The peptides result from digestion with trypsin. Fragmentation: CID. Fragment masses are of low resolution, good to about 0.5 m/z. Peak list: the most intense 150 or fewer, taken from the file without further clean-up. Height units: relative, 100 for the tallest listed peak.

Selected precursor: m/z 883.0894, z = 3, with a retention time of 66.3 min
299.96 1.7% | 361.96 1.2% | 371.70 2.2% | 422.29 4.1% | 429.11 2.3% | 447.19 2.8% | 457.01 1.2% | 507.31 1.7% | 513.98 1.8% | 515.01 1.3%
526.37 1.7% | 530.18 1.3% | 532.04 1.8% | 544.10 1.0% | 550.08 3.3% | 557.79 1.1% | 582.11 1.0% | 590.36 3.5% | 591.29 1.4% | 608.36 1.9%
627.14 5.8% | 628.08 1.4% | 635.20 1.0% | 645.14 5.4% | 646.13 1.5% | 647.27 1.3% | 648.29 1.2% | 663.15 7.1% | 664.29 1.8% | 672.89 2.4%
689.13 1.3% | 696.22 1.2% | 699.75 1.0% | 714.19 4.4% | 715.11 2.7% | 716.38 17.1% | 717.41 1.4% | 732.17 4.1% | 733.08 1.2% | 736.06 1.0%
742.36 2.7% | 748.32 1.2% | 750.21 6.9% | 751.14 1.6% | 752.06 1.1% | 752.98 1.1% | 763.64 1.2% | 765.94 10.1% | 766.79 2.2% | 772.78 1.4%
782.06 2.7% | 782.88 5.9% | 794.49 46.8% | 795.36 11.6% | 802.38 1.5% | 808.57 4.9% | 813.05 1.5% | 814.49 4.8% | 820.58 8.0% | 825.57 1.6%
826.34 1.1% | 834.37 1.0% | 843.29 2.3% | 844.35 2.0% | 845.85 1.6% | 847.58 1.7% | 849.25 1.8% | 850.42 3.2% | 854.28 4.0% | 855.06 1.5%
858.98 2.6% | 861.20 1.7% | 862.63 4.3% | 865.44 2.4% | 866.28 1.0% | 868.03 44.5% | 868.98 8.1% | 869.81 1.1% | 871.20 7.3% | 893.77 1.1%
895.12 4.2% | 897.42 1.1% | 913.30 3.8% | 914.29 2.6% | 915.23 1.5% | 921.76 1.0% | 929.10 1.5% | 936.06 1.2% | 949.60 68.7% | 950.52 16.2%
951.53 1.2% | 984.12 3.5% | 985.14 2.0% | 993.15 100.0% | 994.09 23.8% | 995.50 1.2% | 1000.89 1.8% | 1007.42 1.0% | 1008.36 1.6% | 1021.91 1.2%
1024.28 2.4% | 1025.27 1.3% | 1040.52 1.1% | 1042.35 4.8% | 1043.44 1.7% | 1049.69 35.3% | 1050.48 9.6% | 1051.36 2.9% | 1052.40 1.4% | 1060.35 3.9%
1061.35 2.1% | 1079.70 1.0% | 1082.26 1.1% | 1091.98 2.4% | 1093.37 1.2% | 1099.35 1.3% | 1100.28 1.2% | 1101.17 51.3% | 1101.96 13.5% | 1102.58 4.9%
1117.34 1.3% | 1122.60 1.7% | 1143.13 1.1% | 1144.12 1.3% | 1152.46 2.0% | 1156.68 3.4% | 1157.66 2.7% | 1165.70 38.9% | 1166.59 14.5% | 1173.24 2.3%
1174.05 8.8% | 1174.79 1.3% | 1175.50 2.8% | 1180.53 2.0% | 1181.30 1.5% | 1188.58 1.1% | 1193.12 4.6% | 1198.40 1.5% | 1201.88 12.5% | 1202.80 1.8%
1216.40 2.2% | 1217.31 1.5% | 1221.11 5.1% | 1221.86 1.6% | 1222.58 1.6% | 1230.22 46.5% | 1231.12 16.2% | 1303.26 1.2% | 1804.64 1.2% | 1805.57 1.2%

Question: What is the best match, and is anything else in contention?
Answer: STEECLSYFGVSETTGLTPDQVKR
Probability: 0.99
Alternative assignments: -

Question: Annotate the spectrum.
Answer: 371.70: y6++, 422.29: y7++, 429.11: b4-H2O, 447.19: b4, 550.08: b5, 663.15: b6, 664.29: b6 iso1, 672.89: y12++, 716.38: y13++, 742.36: y6, 750.21: b7, 751.14: b7 iso1, 765.94: y14++, 794.49: y15++, 820.58: y22+++, 843.29: y7, 854.28: y23+++, 858.98: y16-H2O++, 868.03: y16++, 913.30: b8, 914.29: b8 iso1, 949.60: y17++, 984.12: y18-H2O++, 993.15: y18++, 1042.35: b9-H2O, 1043.44: b9-H2O iso1, 1049.69: y19++, 1060.35: b9, 1061.35: b9 iso1, 1101.17: y20++, 1156.68: y21-H2O++, 1165.70: y21++, 1173.24: b22++, 1216.40: b11, 1217.31: b11 iso1, 1221.11: y22-H2O++, 1230.22: y22++